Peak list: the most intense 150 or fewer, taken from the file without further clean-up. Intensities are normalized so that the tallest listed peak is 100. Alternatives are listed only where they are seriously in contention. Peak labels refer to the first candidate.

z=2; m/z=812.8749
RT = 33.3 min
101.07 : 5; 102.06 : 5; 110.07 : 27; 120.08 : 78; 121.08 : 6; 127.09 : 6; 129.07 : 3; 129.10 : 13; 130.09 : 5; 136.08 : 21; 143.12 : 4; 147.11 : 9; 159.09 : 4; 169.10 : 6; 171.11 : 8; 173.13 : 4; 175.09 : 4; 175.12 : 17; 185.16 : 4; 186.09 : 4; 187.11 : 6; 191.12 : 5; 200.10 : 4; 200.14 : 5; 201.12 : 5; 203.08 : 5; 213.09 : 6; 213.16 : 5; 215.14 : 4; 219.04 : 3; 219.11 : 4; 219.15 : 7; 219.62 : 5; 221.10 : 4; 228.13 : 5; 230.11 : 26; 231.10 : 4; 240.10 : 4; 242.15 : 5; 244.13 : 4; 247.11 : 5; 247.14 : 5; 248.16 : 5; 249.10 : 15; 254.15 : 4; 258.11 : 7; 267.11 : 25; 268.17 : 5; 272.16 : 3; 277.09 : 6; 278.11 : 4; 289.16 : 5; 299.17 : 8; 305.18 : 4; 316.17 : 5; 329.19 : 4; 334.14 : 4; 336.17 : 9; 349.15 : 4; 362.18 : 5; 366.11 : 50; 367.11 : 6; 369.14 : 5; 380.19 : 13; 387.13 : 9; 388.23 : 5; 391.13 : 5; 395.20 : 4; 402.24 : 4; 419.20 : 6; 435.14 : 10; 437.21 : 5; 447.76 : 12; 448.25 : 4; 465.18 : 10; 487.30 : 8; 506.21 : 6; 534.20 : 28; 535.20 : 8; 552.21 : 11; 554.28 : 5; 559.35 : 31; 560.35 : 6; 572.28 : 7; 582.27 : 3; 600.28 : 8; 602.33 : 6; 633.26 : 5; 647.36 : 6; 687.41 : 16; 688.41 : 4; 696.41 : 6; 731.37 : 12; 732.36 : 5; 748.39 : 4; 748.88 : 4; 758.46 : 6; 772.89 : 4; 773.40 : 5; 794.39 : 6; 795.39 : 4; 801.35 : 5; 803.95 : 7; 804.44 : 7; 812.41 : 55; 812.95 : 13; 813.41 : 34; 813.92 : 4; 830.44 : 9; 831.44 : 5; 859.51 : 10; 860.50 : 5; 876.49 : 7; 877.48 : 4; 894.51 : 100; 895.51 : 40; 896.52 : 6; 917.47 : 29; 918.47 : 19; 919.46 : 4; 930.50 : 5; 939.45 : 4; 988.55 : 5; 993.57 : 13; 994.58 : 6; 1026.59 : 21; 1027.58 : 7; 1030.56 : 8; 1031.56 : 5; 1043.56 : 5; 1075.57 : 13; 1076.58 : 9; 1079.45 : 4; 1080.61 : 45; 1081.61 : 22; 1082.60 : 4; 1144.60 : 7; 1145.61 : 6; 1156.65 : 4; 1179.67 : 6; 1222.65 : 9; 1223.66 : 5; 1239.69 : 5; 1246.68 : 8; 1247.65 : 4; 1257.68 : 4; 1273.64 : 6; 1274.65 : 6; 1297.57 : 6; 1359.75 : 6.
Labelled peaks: [(366.11, "b3"), (917.47, "y8"), (918.47, "y8 13C"), (175.12, "y1"), (731.37, "y6"), (830.44, "y7"), (487.30, "y4"), (1030.56, "y9"), (1144.60, "y10"), (1145.61, "y10 13C"), (602.33, "y5"), (367.11, "b3 13C"), (831.44, "y7 13C"), (1031.56, "y9 13C"), (388.23, "y3"), (289.16, "y2"), (102.06, "E immonium")]
First choice: AM(+15.99)M(+15.99)DNLSVEDVVNR (fairly confident)
Monoisotopic mass: 1623.7233 Da | Bond coverage: 11 of 13 | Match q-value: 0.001 | Neutral mass: 1623.735 Da

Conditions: The protease here was trypsin. The instrument in this experiment was Q Exactive.